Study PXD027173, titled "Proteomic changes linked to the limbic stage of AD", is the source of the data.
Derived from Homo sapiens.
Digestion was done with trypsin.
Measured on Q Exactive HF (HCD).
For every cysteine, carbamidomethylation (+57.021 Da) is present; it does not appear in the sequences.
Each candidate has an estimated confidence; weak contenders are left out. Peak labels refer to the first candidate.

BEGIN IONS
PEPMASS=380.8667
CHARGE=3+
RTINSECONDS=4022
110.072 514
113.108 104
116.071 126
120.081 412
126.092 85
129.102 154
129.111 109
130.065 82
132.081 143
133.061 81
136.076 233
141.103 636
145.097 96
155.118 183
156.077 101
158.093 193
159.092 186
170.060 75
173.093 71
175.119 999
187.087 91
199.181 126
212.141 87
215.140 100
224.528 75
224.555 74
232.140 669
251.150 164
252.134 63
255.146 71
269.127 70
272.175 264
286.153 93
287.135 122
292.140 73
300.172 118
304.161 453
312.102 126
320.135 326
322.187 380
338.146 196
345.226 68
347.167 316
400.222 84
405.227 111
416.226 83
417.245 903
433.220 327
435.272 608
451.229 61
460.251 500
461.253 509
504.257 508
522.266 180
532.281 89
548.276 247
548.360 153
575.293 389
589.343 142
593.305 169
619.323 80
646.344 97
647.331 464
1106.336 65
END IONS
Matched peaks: y1 +R (175.119), y2 +E (304.161), y3 +L (417.245), y5 +AM (619.323), b3 +EAH (338.146), b4 +L (451.229), b5 +A (522.266), b6 +A (593.305), y1-NH3 (158.093), y2-H2O (286.153), y2-NH3 (287.135), y3-NH3 (400.222), b3-H2O (320.135), b4-H2O (433.220), b5-H2O (504.257), b6-H2O (575.293), a2 (173.093), internal-HL (251.150), internal-AHL (322.187), immonium H (110.072)
Rank 1: EAHLAAMLER (confidence 99%)
Modifications: none
Intensity explained: 43%
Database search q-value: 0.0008
Species: Homo sapiens
Order not shown by the fragments: E1-H3